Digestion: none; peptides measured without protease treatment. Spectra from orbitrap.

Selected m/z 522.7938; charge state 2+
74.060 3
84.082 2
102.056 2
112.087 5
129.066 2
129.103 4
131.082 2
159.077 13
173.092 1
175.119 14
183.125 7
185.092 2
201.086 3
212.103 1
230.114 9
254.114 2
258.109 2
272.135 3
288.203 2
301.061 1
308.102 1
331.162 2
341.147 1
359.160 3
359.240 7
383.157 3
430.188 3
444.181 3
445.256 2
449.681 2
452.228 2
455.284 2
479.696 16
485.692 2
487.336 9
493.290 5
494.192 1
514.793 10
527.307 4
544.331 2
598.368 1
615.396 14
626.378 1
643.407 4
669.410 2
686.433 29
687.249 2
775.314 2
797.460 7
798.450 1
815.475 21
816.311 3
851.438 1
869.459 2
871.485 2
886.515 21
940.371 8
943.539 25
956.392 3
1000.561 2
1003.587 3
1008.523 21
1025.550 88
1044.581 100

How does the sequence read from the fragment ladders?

The neutral mass is 1043.573 Da for the 2+ precursor at m/z 522.7938.

y series, read from the C-terminus, beginning at water plus a proton (19.018):
y1 175.119: +156.101 = R
y2 288.203: +113.084 = L/I
y3 359.240: +71.037 = A
y4 487.336: +128.096 = K
y5 615.396: +128.060 = Q
y6 686.433: +71.037 = A
y7 815.475: +129.042 = E
y8 886.515: +71.040 = A
y9 943.539: +57.024 = G
Mass difference, last y ion to MH+: 101.04 = T

b ladder (N-terminus first), start = proton (1.007):
b2 159.077: +158.070 = maybe A + S, or G + T; order not shown
b3 230.114: +71.037 = A
b4 359.160: +129.046 = E

Answer: the peptide is TGAEAQKALR, with calculated mass 1043.572 Da. Caveat: nothing in these steps tells L from I.

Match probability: 99%
Fragment matches: 175.119: y1 | 288.203: y2 | 359.240: y3 | 487.336: y4 | 615.396: y5 | 686.433: y6 | 815.475: y7 | 886.515: y8 | 943.539: y9 | 159.077: b2 | 230.114: b3 | 359.160: b4 | 598.368: y5-NH3 | 669.410: y6-NH3 | 797.460: y7-H2O | 798.450: y7-NH3 | 212.103: b3-H2O | 341.147: b4-H2O | 74.060: a1 | 131.082: a2 | 331.162: a4 | 1044.581: p | 258.109: int(GAE) | 84.082: immonium K-NH3 | 102.056: immonium E | 112.087: immonium R-NH3